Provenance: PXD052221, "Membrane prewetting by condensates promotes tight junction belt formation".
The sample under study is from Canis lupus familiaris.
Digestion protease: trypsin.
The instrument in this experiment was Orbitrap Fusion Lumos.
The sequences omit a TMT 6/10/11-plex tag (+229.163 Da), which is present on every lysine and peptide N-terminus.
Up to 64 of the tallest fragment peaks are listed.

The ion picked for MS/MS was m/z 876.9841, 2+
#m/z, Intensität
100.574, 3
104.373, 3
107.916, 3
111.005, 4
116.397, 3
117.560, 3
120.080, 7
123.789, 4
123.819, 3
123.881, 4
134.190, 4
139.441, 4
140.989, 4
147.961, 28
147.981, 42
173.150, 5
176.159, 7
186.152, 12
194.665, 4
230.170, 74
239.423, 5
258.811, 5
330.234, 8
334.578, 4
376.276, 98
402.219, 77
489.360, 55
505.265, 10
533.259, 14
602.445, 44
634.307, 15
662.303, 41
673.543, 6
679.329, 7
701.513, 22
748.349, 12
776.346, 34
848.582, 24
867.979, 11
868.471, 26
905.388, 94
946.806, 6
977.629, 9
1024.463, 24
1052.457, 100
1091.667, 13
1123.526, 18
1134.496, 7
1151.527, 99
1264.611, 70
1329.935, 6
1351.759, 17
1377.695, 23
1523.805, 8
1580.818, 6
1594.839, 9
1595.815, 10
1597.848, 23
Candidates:
1. GDMENEFVLIK | 0.99
PTMs: only the fixed ones
Formula: C73[13C]8H131N15[15N]2O23S
Calculated monoisotopic mass: 1751.9534 Da
Share of listed intensity explained: 81%
Bonds covered: 9 of 10
Fragment annotation:
b7: 1052.46
b8: 1151.53
y1: 376.28
b6: 905.39
b2: 402.22
whole tag: 230.17
b9: 1264.61
y2: 489.36
y3: 602.45
b4: 662.30
b5: 776.35
parent-NH3++: 868.47
a7: 1024.46
y5: 848.58
b10: 1377.70
y4: 701.51
a8: 1123.53
y9: 1351.76
a4: 634.31
b3: 533.26
y7: 1091.67
a5: 748.35
parent-H2O++: 867.98
a3: 505.27
y6: 977.63
b8-NH3: 1134.50
F immonium: 120.08